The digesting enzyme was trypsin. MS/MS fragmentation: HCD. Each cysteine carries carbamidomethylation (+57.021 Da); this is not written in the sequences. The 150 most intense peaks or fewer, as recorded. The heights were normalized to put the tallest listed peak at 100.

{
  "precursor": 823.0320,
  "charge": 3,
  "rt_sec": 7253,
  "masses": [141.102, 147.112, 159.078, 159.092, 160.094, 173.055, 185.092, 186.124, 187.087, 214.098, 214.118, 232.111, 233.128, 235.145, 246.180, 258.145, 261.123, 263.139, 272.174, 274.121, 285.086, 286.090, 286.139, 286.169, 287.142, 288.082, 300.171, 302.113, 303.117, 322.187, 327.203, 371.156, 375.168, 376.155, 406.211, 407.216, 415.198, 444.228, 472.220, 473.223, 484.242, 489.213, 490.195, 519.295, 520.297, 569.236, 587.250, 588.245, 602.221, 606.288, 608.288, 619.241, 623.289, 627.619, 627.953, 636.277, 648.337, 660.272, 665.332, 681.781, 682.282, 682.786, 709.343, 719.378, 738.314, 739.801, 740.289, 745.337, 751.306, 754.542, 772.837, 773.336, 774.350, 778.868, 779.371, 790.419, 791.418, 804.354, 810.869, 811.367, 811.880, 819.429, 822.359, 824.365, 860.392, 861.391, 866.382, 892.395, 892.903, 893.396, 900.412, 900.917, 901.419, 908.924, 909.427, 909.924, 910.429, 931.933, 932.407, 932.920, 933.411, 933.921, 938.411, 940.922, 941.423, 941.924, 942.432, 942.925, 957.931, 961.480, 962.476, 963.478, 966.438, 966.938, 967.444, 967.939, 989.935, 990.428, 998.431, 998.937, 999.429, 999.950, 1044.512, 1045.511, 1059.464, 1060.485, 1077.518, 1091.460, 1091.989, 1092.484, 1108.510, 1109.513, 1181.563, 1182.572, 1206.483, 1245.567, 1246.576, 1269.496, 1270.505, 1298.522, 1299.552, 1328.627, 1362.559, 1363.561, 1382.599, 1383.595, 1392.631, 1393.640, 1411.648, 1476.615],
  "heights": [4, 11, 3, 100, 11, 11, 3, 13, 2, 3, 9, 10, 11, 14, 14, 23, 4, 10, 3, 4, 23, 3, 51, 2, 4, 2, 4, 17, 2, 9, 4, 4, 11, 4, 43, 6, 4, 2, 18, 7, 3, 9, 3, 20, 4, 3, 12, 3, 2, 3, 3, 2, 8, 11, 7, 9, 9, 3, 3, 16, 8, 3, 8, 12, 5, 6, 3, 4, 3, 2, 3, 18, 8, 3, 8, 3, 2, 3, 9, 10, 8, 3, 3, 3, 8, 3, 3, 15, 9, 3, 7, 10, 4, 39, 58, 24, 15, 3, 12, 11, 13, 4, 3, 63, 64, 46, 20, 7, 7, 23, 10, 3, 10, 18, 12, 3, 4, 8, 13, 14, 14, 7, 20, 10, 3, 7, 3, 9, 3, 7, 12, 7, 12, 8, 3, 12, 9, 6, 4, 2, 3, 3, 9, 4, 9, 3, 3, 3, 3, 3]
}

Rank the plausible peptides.
DGLWDPYNNFHM(ox)GNAAEICVK
Probability: 0.99

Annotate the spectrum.
147.112 = y_1; 159.092 = immonium W; 160.094 = immonium W M+1; 173.055 = b_2; 233.128 = int PY-CO; 246.180 = y_2; 258.145 = a_3; 261.123 = int PY; 272.174 = int LW-CO; 274.121 = int IC; 286.139 = b_3; 287.142 = b_3 M+1; 300.171 = int LW; 302.113 = int WD; 303.117 = int WD M+1; 375.168 = int PYN; 406.211 = y_3; 407.216 = y_3 M+1; 415.198 = int LWD; 472.220 = b_4; 473.223 = b_4 M+1; 490.195 = int DPYN; 519.295 = y_4; 520.297 = y_4 M+1; 569.236 = b_5-H2O; 587.250 = b_5; 623.289 = y_11 2+; 636.277 = int PYNNF; 648.337 = y_5; 719.378 = y_6; 745.337 = y_13-NH3 2+; 773.336 = int PYNNFH; 778.868 = y_14-CH4SO 2+; 810.869 = y_14 2+; 811.367 = y_14 2+ M+1; 860.392 = y_15-CH4SO 2+; 892.395 = y_15 2+; 892.903 = y_15 2+ M+1; 908.924 = y_16-CH4SO 2+; 909.427 = y_16-CH4SO 2+ M+1; 909.924 = y_16-CH4SO 2+ M+2; 910.429 = y_16-CH4SO 2+ M+3; 932.407 = y_16-NH3 2+; 940.922 = y_16 2+; 941.423 = y_16 2+ M+1; 941.924 = y_16 2+ M+2; 942.432 = y_16 2+ M+3; 961.480 = y_9; 962.476 = y_9 M+1; 963.478 = y_9 M+2; 966.438 = y_17-CH4SO 2+; 966.938 = y_17-CH4SO 2+ M+1; 967.444 = y_17-CH4SO 2+ M+2; 967.939 = y_17-CH4SO 2+ M+3; 998.431 = y_17 2+; 998.937 = y_17 2+ M+1; 1044.512 = y_10-CH4SO; 1045.511 = y_10-CH4SO M+1; 1108.510 = y_10; 1109.513 = y_10 M+1; 1181.563 = y_11-CH4SO; 1182.572 = y_11-CH4SO M+1; 1245.567 = y_11; 1246.576 = y_11 M+1; 1392.631 = y_12; 1393.640 = y_12 M+1